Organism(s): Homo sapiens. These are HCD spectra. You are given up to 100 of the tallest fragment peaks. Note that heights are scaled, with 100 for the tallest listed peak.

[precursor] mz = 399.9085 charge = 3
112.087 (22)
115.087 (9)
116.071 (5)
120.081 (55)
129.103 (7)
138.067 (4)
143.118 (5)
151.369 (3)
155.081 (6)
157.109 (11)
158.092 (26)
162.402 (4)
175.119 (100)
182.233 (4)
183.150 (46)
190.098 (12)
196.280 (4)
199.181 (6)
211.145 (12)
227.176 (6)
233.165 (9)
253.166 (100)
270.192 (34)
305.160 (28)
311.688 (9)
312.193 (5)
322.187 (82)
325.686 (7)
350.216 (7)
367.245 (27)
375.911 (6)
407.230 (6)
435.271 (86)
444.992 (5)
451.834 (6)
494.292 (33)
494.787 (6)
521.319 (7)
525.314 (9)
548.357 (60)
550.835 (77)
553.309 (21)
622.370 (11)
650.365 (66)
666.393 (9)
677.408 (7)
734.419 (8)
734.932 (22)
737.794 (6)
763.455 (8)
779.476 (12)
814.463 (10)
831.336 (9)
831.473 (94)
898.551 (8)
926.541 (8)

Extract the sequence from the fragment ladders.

The precursor sits at m/z 399.9085 with charge 3+, so the neutral mass is 1196.704 Da.

y series from the C-terminal end, starting value H2O + H+ (19.018):
y1 175.119: +156.101 = R
y2 322.187: +147.068 = F
y3 435.271: +113.084 = L/I
y4 548.357: +113.086 = L/I
y5 677.408: +129.051 = E
y6 734.419: +57.011 = G
y7 831.473: +97.054 = P
The whole peptide (MH+) lies 366.24 above the last y ion, matching a gap of unknown composition

From the N-terminus, the b series, with one proton (1.007) as its origin:
b2 211.145: +210.138 = a gap (could be L/I + P, in either order)
b3 367.245: +156.100 = R
b5 521.319: +154.074 = a gap (could be G + P, in either order)
b6 650.365: +129.046 = E
b7 763.455: +113.090 = L/I
Subtracting water and the last b ion from MH+: 416.25 = a gap of unknown composition

Sequence with mass gaps: [gap 210.138]RPGELLFR. L is written for L/I.

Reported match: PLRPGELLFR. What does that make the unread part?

Gap 210.138 -> PL (210.137)
The peptide's calculated mass is 1196.703 Da.

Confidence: confident, 99%
Assignments: 112.087 [imm(R-NH3)]; 120.081 [imm(F)]; 155.081 [int PG]; 157.109 [y1-H2O]; 158.092 [y1-NH3]; 175.119 [y1]; 183.150 [a2]; 199.181 [int LL-CO]; 211.145 [b2]; 227.176 [int LL]; 270.192 [int LR]; 305.160 [y2-NH3]; 322.187 [y2]; 325.686 [b6 2+]; 350.216 [b3-NH3]; 367.245 [b3]; 407.230 [y7-H2O 2+]; 435.271 [y3]; 494.292 [y8 2+]; 521.319 [b5]; 548.357 [y4]; 550.835 [y9 2+]; 622.370 [a6]; 650.365 [b6]; 677.408 [y5]; 734.419 [y6]; 763.455 [b7]; 831.473 [y7]